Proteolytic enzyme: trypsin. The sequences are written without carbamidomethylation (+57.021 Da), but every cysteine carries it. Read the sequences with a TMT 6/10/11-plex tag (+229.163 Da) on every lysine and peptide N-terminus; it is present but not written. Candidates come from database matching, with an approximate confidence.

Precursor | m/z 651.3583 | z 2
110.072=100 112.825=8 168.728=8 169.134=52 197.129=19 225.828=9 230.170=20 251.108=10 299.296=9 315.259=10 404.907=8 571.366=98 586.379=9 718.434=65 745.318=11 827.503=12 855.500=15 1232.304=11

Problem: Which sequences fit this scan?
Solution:
#1 ILDFHPVTM (95%)

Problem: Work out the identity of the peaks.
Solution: 110.072 (imm. H), 169.134 (internal-PV-CO), 197.129 (internal-PV), 230.170 (tag ion), 251.108 (y2), 315.259 (a1), 571.366 (b3), 718.434 (b4), 827.503 (a5), 855.500 (b5)